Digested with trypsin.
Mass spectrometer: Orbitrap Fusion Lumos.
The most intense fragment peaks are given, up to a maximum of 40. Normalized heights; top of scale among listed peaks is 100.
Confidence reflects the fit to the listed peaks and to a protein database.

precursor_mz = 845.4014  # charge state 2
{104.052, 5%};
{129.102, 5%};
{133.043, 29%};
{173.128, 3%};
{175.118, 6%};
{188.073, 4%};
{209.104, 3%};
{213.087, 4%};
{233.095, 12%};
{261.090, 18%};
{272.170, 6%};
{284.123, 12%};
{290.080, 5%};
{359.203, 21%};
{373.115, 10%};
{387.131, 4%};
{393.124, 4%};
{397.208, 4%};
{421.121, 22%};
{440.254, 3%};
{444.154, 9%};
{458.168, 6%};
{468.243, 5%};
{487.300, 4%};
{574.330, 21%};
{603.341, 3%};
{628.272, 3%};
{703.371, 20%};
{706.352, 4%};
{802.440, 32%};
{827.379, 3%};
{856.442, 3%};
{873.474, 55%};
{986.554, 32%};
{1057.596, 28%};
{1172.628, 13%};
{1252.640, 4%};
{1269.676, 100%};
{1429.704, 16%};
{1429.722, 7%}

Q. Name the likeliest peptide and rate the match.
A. MEC(+57.02)PDALAVESKPSR [99%]

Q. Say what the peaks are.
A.
1269.676 y12
873.474 y8
986.554 y9
802.440 y7
133.043 imm(C(cam))
1057.596 y10
421.121 b3
359.203 y3
574.330 y5
703.371 y6
261.090 b2
1429.704 y13
1172.628 y11
233.095 a2
284.123 int PDA
373.115 int C(+57.02)PD
444.154 int C(+57.02)PDA
175.118 y1
468.243 int PDALA
290.080 int EC(+57.02)
104.052 imm(M)
387.131 int EC(+57.02)P
487.300 y4
213.087 int PD
397.208 int PDAL
1252.640 y12-NH3
393.124 a3
706.352 y13-H2O 2+
856.442 y8-NH3

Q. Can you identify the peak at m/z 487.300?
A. The ion observed at m/z 487.300 is y4. It represents the last 4 residues (KPSR), charge 1+.